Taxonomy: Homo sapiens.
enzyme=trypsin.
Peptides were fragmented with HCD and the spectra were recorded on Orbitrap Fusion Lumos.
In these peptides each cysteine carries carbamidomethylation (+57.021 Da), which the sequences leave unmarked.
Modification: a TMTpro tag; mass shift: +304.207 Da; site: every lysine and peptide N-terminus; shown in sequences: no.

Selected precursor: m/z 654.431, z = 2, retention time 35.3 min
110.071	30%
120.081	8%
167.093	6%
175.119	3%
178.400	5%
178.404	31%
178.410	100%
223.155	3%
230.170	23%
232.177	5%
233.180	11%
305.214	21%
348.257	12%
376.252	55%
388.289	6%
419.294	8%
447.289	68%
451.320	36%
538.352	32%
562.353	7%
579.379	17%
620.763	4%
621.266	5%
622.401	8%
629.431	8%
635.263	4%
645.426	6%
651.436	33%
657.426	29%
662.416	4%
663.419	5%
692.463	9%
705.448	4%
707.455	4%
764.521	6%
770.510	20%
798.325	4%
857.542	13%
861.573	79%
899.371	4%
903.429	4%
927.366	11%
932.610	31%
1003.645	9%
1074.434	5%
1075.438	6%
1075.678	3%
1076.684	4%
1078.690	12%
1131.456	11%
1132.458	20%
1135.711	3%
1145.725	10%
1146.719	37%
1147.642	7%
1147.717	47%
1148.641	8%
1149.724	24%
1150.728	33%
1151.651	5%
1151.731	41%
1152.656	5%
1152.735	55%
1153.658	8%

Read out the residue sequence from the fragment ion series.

The precursor appears at m/z 654.431 with charge 2+; its neutral mass is 1306.847 Da.

y ladder from the C-terminus, baseline water + proton = 19.018:
y1 451.320: +432.302 = K(+304.21)
y2 538.352: +87.032 = S
y3 651.436: +113.084 = L/I
y4 764.521: +113.085 = L/I
y5 861.573: +97.052 = P
y6 932.610: +71.037 = A
Mass difference, last y ion to MH+: 375.24 = A with the terminal +304.21

The b ladder begins at 1.007 (a proton) and is read from the N-terminus:
b1 376.252: +375.245 = A with the terminal +304.21
b2 447.289: +71.037 = A
b4 657.426: +210.137 = a gap (could be L/I + P, in either order)
b5 770.510: +113.084 = L/I
b6 857.542: +87.032 = S
MH+ minus water minus the last b ion: 432.30 = K(+304.21)

Peptide matched to the spectrum: AAPILSK, computed mass 1306.847 Da. The ladders do not distinguish L from I.

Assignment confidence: confident
Annotation: {"451.320": "y1", "538.352": "y2", "651.436": "y3", "764.521": "y4", "861.573": "y5", "932.610": "y6", "376.252": "b1", "447.289": "b2", "657.426": "b4", "770.510": "b5", "857.542": "b6", "348.257": "a1", "419.294": "a2", "629.431": "a4", "645.426": "prec-H2O 2+", "305.214": "tag ion"}